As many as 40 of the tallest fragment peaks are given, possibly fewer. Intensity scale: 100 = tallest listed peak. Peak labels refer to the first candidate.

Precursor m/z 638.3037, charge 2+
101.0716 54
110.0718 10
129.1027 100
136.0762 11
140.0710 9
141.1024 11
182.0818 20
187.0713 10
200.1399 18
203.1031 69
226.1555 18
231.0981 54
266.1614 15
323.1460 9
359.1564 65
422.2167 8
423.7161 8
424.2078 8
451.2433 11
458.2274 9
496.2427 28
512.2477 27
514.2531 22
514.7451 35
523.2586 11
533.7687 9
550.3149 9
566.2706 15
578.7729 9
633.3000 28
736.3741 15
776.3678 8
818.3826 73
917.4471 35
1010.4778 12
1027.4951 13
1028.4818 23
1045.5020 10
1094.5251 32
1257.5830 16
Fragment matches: 182.0818 y1+ +Y, 496.2427 y4+ +KDA, 633.3000 y5+ +H, 818.3826 y7+ +GQ, 917.4471 y8+ +V, 1045.5020 y9+ +Q, 523.2586 y9++, 231.0981 b2+ +TE, 359.1564 b3+ +Q, 458.2274 b4+ +V, 512.2477 b9++, 1094.5251 b10+ +A, 1027.4951 y9-H2O+, 1028.4818 y9-NH3+, 514.2531 y9-H2O++, 514.7451 y9-NH3++, 578.7729 y10-H2O++, 203.1031 a2+, 187.0713 internal-DA, 266.1614 internal-HK, 323.1460 internal-GQH, 422.2167 internal-VGQH, 451.2433 internal-GQHK, 101.0716 immonium Q, 110.0718 immonium H, 136.0762 immonium Y
Rank 1: TEQVGQHKDAY
Est. probability: 99%
Modifications: none
Mass error: +2.9 ppm
Explained intensity: 73%
Backbone bonds with an ion: 7 of 10
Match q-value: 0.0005
Measured neutral mass: 1274.593 Da
Residues the ladder does not order: T1-E2, G5-Q6, K8-D9

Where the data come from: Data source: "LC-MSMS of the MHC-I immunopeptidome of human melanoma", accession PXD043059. The sample derives from Homo sapiens. Experimental condition: extract: MHC class I immunoprecipitated peptides. The peptides went into the measurement without being digested by a protease. The measurements were made on orbitrap.